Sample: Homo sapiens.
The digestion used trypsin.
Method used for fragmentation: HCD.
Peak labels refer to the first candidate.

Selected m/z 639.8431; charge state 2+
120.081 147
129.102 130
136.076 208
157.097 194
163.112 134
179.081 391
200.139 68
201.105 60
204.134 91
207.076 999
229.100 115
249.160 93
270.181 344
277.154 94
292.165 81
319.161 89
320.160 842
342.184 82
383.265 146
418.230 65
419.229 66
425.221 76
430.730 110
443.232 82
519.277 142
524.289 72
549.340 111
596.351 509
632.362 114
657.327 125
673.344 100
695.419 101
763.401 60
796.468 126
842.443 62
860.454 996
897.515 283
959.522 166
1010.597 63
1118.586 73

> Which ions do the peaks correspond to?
{"b1+": 207.076, "y8+": 860.454, "b2+": 320.160, "a1+": 179.081, "Y immonium": 136.076, "y9+": 959.522, "y5+": 519.277, "y1-H2O+": 129.102, "int(PMLTVD)": 657.327, "int(PM)": 229.100, "y6+": 632.362, "y8++": 430.730, "y2+": 204.134, "y3+": 319.161, "int(PML)": 342.184, "int(PMLT)": 443.232, "a2+": 292.165, "b3+": 419.229, "y4+": 418.230, "y8-H2O+": 842.443, "int(PM-CO)": 201.105, "y7+": 763.401}

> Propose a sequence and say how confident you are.
[Carbamyl]-YIVPMLTVDGK, 99%

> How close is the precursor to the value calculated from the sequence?
From the calculated m/z, 639.8418, an error of +2.1 ppm follows.

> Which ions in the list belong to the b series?
b1, b2 and b3.

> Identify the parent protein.
Aldo-keto reductase family 1 member A1 (AKR1A1, P14550), residues 298 to 308.